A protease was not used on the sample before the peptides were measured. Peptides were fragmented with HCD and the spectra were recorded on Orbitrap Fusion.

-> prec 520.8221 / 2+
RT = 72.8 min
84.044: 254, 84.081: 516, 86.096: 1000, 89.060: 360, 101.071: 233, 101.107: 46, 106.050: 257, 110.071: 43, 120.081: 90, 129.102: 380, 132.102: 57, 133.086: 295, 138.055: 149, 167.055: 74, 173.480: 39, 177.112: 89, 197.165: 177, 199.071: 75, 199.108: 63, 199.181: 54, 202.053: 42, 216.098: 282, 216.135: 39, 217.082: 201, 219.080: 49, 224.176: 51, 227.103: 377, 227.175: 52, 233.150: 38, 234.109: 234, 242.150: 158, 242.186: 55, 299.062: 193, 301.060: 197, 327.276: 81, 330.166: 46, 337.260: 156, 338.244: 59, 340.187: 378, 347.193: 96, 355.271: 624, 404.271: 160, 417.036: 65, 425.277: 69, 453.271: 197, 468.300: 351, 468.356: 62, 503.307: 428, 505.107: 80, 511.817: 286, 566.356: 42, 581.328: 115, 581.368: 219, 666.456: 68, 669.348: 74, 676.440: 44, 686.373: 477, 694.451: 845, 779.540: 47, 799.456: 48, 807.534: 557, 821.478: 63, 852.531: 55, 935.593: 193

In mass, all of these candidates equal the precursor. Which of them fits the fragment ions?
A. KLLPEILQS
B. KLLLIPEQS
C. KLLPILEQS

Select A (KLLPEILQS). b and y ion matches: 13 for A, 11 for B and 10 for C.

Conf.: 0.99
Matched peaks: 106.050 y1 | 234.109 y2 | 347.193 y3 | 686.373 y6 | 799.456 y7 | 242.186 b2 | 355.271 b3 | 581.368 b5 | 694.451 b6 | 807.534 b7 | 404.271 b7(2+) | 935.593 b8 | 468.300 b8(2+) | 216.098 y2-18 | 217.082 y2-17 | 330.166 y3-17 | 669.348 y6-17 | 224.176 b2-18 | 337.260 b3-18 | 338.244 b3-17 | 676.440 b6-18 | 101.107 a1 | 327.276 a3 | 666.456 a6 | 779.540 a7 | 511.817 p-18(2+) | 199.108 int(PE-28) | 199.181 int(LL-28) | 227.103 int(PE) | 227.175 int(LL) | 242.150 int(LQ) | 340.187 int(LPE) | 453.271 int(LLPE) | 581.328 int(PEILQ) | 84.044 imm. E-18 | 84.081 imm. K-17 | 86.096 imm. L/I | 101.071 imm. Q